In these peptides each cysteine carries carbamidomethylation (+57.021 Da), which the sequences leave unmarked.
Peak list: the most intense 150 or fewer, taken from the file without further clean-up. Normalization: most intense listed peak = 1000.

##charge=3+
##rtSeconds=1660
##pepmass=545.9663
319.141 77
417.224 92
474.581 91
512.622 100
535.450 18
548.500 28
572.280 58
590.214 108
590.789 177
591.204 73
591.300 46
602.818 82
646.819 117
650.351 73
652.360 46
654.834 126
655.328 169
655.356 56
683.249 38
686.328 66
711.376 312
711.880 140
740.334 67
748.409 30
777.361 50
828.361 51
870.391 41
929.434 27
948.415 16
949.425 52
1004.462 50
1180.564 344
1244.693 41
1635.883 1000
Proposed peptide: TILKGTGDNYIRER
Match confidence: 0.60
Runners-up: anything else, probability 0.40
Precursor neutral mass: 1634.877 Da
Fragment matches:
mz,ion
1180.564,y10
590.789,y10(2+)
654.834,y11(2+)
711.376,y12(2+)
417.224,y6-17(2+)
1635.883,precursor
711.880,y12(2+) M+1

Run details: Derived from Flavobacterium johnsoniae. Recorded for this sample: medium: CYE medium. Cleavage enzyme: trypsin. Source instrument: timsTOF Pro.